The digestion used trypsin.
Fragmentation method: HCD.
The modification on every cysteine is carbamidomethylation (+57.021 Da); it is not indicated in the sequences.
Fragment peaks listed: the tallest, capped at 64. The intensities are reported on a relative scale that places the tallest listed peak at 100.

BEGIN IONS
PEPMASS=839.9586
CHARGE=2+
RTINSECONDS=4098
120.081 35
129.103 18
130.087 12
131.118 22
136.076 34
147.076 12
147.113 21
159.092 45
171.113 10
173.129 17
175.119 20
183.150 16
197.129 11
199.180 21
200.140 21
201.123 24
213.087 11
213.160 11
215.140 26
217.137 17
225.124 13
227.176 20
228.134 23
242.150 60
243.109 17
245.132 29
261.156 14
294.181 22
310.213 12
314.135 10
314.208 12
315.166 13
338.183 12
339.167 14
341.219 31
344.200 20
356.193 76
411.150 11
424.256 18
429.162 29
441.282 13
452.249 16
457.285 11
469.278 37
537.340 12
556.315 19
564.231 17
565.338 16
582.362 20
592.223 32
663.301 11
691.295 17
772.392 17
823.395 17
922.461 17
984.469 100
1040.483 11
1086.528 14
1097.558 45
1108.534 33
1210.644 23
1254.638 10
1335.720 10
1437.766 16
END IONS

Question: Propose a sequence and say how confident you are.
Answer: IQNLLLPDTDYVFK
ID confidence: 99%

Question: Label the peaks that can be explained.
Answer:
984.469	y8
356.193	b3
242.150	b2
1097.558	y9
469.278	b4
120.081	Imm-F
136.076	Imm-Y
592.223	PDTDY internal
341.219	NLL internal
429.162	PDTD internal
1210.644	y10
228.134	NL internal
294.181	y2
147.113	y1
200.140	NL-CO internal
199.180	LL-CO internal
582.362	b5
227.176	LL internal
556.315	y4
129.103	y1-H2O
772.392	y6
691.295	PDTDYV internal
243.109	QN internal
1437.766	y12
565.338	b5-NH3
452.249	b4-NH3
339.167	b3-NH3
441.282	a4
225.124	b2-NH3
338.183	b3-H2O
130.087	y1-NH3
213.087	PD internal
314.135	PDT internal

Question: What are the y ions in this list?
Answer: y1, y2, y4, y6, y8, y9, y10 and y12.

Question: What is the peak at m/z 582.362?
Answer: For m/z 582.362, the assignment is b5: the first 5 residues (IQNLL), charge 1+.